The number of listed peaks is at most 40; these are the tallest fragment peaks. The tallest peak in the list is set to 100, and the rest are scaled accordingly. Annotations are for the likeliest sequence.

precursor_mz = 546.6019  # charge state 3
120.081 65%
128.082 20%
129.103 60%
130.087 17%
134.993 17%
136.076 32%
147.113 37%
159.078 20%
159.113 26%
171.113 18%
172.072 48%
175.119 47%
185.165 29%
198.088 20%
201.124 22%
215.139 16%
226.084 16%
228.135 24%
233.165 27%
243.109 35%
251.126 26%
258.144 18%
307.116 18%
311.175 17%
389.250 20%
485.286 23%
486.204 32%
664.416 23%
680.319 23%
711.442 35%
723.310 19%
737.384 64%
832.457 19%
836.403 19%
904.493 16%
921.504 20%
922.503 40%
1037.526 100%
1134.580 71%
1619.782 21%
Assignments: 175.119 y1 | 389.250 y3 | 664.416 y5 | 922.503 y7 | 1037.526 y8 | 1134.580 y9 | 243.109 b3 | 904.493 y7-18 | 226.084 b3-17 | 120.081 Imm-F
Call: QGGNFPDEEFKTLR
Assignment confidence: 0.99
Mods: none | Chemical formula: C72H108N20O24 | Calculated mass: 1636.7845 Da | Explained intensity: 35% | Bond coverage: 7 of 13 | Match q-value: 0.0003 | Protein match: Pentafunctional AROM polypeptide (ARO1, P08566) | Protein's organism: Saccharomyces cerevisiae | Residues whose order the peaks leave open: Q1-G3, N4-F5, F10-K11, T12-L13

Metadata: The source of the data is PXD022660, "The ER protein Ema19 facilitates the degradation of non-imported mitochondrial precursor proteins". Species listed for the study: Chlamydomonas reinhardtii and Saccharomyces cerevisiae. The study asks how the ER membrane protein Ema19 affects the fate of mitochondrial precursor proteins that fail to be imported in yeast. Conditions of this sample: material: cell lysate; medium: full medium with 2% glucose; extract: GFP-Trap co-immunoprecipitation, on-bead tryptic digest. The peptides result from digestion with trypsin. Acquisition instrument: Q Exactive HF. These are deconvoluted peaks, so an ion of higher charge, the precursor included, can appear at its 1+ m/z.